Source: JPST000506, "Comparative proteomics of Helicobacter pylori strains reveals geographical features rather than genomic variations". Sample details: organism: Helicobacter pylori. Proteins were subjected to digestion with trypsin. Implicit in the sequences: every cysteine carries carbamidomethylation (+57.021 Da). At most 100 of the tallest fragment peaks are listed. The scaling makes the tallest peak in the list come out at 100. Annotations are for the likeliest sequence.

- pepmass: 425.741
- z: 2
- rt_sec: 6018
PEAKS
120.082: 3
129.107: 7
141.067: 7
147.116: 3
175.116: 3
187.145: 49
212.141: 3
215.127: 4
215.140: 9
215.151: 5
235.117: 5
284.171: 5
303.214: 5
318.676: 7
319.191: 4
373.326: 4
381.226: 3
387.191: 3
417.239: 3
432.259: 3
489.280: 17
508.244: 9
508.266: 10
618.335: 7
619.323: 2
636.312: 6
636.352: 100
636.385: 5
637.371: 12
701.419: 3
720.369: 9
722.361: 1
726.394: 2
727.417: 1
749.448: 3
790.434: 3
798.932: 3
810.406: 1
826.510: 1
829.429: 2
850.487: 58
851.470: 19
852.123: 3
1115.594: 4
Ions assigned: 120.082 is immonium F, 147.116 is y1, 187.145 is a2, 215.140 is b2, 303.214 is y2, 318.676 is y5 2+, 417.239 is precursor-NH3 2+, 432.259 is y3, 489.280 is y4, 618.335 is y5-H2O, 619.323 is y5-NH3, 636.352 is y5, 749.448 is y6, 850.487 is precursor
Matches:
1) TIFGERK, 0.99
Elemental formula: C38H63N11O11
Intensity explained: 64%
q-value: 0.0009